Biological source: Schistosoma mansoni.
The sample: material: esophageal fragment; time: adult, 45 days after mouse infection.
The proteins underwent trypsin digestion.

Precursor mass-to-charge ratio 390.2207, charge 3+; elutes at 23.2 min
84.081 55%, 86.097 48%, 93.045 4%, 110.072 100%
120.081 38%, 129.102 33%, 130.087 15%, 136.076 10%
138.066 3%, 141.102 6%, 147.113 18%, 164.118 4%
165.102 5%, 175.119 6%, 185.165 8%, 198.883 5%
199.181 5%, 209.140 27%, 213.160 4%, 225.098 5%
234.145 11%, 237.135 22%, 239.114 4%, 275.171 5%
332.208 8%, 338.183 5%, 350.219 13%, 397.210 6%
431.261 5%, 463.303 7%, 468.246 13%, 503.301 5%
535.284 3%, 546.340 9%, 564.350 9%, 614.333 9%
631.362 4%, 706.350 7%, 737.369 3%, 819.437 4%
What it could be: {"HVIITHAYSK": 0.99}
Mods: none; Formula: C54H85N15O14; Theoretical neutral mass: 1167.6400 Da; Precursor mass error: +0.2 ppm; Intensity explained: 78%; From protein: Rab GTPase domain-containing protein (A0A3Q0KDD7); Residues: 379-388; Organism: Schistosoma mansoni; Neutral mass: 1167.640 Da
Interpreted peaks: 147.113 [y1], 234.145 [y2], 397.210 [y3], 468.246 [y4], 706.350 [y6], 819.437 [y7], 237.135 [b2], 350.219 [b3], 463.303 [b4], 564.350 [b5], 129.102 [y1-H2O], 130.087 [y1-NH3], 332.208 [b3-H2O], 546.340 [b5-H2O], 209.140 [a2], 185.165 [internal-VI-CO], 213.160 [internal-VI], 239.114 [internal-TH], 84.081 [immonium K-NH3], 86.097 [immonium L/I], 110.072 [immonium H], 136.076 [immonium Y]